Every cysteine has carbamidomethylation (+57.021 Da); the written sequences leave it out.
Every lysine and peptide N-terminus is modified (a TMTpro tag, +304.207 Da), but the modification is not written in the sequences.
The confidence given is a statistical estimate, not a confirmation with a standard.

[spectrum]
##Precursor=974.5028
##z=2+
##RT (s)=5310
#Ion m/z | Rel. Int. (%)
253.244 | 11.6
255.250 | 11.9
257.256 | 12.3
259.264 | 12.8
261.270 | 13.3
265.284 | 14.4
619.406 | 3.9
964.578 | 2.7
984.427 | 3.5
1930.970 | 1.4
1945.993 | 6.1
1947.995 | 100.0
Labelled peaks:
m/z 619.406: y3
m/z 964.578: y6
m/z 984.427: b6
m/z 1947.995: parent
Possible sequences: {"SSTCEDPFTPAK": "low"}

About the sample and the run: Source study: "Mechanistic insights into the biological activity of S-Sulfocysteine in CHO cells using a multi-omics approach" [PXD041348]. The sample comes from Cricetulus griseus. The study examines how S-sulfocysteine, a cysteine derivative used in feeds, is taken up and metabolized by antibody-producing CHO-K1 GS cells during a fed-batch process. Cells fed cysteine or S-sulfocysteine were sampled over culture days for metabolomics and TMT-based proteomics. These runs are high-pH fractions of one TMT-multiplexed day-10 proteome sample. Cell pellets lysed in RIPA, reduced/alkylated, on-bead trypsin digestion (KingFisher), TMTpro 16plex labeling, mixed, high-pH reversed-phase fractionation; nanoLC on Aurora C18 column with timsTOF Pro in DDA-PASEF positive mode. The sample: run type: fraction series; strain: CHO-K1 GS; material: cells; extract: tryptic peptides, high pH reversed-phase fraction; fraction: fraction 2. The protein sample was treated with trypsin for digestion. Instrument for these spectra: timsTOF Pro.